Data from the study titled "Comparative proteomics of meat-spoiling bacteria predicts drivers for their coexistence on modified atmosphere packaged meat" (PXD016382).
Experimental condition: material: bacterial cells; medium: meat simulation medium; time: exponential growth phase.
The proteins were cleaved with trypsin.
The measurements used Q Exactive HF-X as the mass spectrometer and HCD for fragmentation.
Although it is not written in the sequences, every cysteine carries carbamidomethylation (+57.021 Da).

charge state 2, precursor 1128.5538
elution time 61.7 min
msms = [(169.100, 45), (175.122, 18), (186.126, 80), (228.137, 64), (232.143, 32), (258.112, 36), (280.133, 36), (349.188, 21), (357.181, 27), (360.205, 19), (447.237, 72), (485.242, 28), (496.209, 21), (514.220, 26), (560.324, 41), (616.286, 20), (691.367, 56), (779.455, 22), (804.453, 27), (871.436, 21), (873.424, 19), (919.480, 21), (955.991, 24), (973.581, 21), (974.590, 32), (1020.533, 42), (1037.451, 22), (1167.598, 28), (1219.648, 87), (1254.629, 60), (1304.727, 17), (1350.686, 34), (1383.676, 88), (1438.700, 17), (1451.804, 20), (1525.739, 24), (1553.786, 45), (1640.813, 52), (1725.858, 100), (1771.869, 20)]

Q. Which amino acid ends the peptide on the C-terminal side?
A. That is arginine (R).

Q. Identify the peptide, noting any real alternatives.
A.
* VQEQMSGIESFTDIMLSQGR (prob. 99%)

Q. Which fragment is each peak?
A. 1383.68 y12; 447.24 y4; 228.14 b2; 1254.63 y11; 691.37 y6; 1640.81 y15; 1553.79 y14; 1020.53 y9; 560.32 y5; 258.11 int. QE; 232.14 y2; 485.24 b4; 1167.60 y10; 804.45 y7; 357.18 b3; 919.48 y8; 616.29 b5; 1771.87 y16; 360.21 y3; 873.42 b8; 175.12 y1

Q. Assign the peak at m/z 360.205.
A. The ion y3 accounts for m/z 360.205: the last 3 residues (QGR), charge 1+.

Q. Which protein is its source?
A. GntR family transcriptional regulator (CKN69_00280, A0A2R7ZXQ3, Carnobacterium divergens), residues 75 to 94.

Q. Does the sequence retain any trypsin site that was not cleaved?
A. There are none.